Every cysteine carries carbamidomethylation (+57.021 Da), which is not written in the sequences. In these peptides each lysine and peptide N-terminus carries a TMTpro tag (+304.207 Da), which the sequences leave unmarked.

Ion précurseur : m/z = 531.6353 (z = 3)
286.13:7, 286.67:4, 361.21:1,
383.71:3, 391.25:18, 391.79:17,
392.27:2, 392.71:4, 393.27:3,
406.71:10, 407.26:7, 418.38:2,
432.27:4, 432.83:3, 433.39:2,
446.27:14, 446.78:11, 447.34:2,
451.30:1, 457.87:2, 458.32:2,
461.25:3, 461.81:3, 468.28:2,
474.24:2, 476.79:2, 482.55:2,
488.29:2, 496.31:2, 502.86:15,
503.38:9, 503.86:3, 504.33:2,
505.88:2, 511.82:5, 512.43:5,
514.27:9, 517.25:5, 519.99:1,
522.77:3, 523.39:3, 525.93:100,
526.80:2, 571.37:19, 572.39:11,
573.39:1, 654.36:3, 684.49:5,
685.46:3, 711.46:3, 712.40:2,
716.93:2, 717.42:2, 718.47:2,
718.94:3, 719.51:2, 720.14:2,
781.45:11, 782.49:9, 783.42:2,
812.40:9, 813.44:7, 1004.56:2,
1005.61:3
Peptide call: YWGTPLPIWR
Estimated confidence: low, 50%
Also possible: YWGTPLPLWR - low, 50%
I/L variants: identical fragment masses.
Identified fragments under the best match:
391.25	y6++
406.71	b4++
446.27	b5-H2O++
468.28	b1
502.86	b6-H2O++
511.82	b6++
525.93	p-H2O+++
571.37	y4
654.36	b2
684.49	y5
711.46	b3
712.40	b3 13C
781.45	y6
812.40	b4
1004.56	b6-H2O

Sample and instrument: Derived from Streptomyces formicae. The sample: material: whole-cell biomass; medium: SFM agar; time: 5 days growth. Peptides were generated by digestion with trypsin. Instrument: Orbitrap Eclipse, CID. Fragment tolerance: 0.5 m/z.